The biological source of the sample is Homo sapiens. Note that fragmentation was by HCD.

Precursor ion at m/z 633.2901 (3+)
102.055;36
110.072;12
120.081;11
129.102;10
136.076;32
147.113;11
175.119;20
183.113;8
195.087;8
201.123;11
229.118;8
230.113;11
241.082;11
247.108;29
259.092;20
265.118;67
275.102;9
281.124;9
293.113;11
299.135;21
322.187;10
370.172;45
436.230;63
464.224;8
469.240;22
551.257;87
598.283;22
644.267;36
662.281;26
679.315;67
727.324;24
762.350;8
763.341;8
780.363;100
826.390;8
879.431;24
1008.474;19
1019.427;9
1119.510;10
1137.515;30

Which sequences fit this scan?
#1 EYPSNAVEEVTQN(+0.98)NFR (0.98)

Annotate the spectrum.
102.06 → a1
120.08 → immonium F
136.08 → immonium Y
175.12 → y1
183.11 → int. VT-H2O
201.12 → int. VT
229.12 → int. VE
230.11 → int. TQ
241.08 → int. EE-H2O
259.09 → int. EE
265.12 → a2
275.10 → b2-H2O
281.12 → int. PSN-H2O
293.11 → b2
299.14 → int. PSN
322.19 → y2
370.17 → int. PSNA
436.23 → y3
469.24 → int. PSNAV
551.26 → y4
598.28 → int. PSNAVE
644.27 → b6-H2O
662.28 → b6
679.32 → y5
762.35 → y6-H2O
763.34 → y6-NH3
780.36 → y6
879.43 → y7
1008.47 → y8
1019.43 → b9
1119.51 → y9-H2O
1137.52 → y9

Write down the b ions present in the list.
b2, b6 and b9.

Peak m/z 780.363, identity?
For m/z 780.363, the assignment is y6: the last 6 residues (TQNNFR), charge 1+.

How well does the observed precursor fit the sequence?
Theory gives m/z 633.2903; the error is then -0.3 ppm.